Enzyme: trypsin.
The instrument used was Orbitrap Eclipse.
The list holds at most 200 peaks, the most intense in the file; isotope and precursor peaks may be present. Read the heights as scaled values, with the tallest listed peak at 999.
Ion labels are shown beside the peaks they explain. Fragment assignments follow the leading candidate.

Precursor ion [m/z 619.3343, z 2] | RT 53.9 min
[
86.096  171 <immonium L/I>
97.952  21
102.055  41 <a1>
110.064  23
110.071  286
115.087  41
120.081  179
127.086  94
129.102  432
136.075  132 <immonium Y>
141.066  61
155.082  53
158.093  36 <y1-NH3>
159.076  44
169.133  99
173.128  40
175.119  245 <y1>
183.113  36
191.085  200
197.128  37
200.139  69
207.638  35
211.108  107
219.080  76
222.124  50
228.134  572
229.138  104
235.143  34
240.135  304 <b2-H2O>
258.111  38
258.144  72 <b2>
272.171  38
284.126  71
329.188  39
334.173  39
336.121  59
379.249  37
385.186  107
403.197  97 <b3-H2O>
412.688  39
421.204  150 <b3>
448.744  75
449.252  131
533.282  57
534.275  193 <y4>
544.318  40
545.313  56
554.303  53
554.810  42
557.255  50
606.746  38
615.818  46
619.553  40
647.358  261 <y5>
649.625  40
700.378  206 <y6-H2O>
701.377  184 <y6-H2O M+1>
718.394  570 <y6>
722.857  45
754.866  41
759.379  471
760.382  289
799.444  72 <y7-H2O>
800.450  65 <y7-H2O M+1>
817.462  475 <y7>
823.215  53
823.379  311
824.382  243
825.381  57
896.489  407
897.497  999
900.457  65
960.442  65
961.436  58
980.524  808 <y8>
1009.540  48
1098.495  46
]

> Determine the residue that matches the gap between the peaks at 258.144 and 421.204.
The two peaks differ by 163.060; this matches tyrosine (Y), residue mass 163.063.

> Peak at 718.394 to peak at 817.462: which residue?
The interval measures 99.068 and matches valine (V), residue mass 99.068.

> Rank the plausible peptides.
EKYVAILMDR, 0.99